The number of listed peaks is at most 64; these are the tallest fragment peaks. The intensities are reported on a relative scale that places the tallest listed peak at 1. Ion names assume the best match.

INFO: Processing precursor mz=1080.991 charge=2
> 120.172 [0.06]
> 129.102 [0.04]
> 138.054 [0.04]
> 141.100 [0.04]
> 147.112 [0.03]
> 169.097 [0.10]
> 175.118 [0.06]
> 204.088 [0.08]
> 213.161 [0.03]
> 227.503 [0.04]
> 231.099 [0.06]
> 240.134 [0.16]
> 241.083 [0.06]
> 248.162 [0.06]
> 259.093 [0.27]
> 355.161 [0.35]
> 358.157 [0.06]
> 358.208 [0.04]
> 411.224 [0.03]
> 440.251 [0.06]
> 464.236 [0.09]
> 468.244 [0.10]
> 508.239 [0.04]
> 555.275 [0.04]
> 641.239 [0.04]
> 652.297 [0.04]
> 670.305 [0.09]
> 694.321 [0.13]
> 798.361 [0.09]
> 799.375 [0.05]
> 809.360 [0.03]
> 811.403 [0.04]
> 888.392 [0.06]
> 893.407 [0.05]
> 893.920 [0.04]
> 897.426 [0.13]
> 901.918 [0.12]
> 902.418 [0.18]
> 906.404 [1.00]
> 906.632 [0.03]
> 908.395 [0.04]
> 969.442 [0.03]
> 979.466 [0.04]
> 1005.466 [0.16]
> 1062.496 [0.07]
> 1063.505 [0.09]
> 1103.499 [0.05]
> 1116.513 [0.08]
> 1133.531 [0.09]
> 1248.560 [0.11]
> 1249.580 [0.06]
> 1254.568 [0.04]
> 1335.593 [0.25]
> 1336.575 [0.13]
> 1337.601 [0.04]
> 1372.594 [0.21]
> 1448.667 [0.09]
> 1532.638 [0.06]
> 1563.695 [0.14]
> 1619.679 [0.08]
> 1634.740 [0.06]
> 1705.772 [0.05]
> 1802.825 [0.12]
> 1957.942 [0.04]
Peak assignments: 129.102 -> y1-H2O | 147.112 -> y1 | 169.097 -> int PA | 231.099 -> a2 | 240.134 -> int PAA | 241.083 -> b2-H2O | 248.162 -> y2 | 259.093 -> b2 | 355.161 -> int PAAD | 358.157 -> b3 | 464.236 -> y4 | 468.244 -> int PAADL | 508.239 -> b5-H2O | 555.275 -> int PAADLS | 694.321 -> y6 | 809.360 -> y7 | 888.392 -> y8-H2O | 893.407 -> y17-NH3++ | 901.918 -> y17++ | 902.418 -> y17++ iso1 | 906.404 -> y8 | 1005.466 -> y9 | 1116.513 -> y10-NH3 | 1133.531 -> y10 | 1248.560 -> y11 | 1254.568 -> b12 | 1335.593 -> y12 | 1448.667 -> y13 | 1563.695 -> y14 | 1634.740 -> y15 | 1705.772 -> y16 | 1802.825 -> y17
Likeliest peptide: EEVPAADLSDQVPDTESETK selected as M+1
Match confidence: fairly confident
Modifications: none
Formula: C89H142N22O40
Monoisotopic mass: 2158.9754 Da
Intensity explained: 68%
Bonds covered: 16 of 19
Order not shown by the fragments: T15-E16, S17-E18

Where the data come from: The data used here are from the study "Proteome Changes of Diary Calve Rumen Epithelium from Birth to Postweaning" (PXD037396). The sample was prepared from Bos taurus. Sample details: strain: Holstein; material: rumen epithelium. Proteins were subjected to digestion with trypsin. For these measurements the instrument was Q Exactive HF and fragmentation was done by HCD.